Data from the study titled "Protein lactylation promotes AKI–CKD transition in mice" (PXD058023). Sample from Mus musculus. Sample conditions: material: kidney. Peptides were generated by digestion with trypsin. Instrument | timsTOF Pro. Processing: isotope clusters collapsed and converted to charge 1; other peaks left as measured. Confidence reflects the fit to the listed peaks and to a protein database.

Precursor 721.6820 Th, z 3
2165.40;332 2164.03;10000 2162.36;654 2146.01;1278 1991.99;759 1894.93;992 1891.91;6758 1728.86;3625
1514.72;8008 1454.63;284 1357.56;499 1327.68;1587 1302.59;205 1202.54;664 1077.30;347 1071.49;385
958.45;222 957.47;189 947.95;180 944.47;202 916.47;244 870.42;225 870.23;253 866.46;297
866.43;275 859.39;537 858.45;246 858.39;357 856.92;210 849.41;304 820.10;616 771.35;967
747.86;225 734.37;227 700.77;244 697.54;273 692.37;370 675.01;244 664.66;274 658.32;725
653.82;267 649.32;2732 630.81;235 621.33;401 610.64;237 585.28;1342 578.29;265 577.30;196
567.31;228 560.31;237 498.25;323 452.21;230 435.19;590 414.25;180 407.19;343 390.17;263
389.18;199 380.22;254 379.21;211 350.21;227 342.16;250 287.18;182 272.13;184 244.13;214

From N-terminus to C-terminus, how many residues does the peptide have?
Peptide length = 18 residues.

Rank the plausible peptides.
GDVYK[+86.0368]AQIMNVSWSADHR (0.90)

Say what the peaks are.
244.13 [a3], 272.13 [b3], 435.19 [b4], 498.25 [y4], 577.30 [int(YK[+86.0368]AQ)], 585.28 [y5], 621.33 [a5], 649.32 [b5], 658.32 [y11++], 771.35 [y6], 858.39 [y7], 944.47 [b8-NH3], 957.47 [y8], 1071.49 [y9], 1202.54 [y10], 1514.72 [y13], 1728.86 [y14], 1891.91 [y15]

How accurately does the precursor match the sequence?
Theory gives m/z 721.6811; the error is then +1.2 ppm.

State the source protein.
Lipoamide acyltransferase component of branched-chain alpha-keto acid dehydrogenase complex, mitochondrial (Dbt, P53395), residues 436 to 453.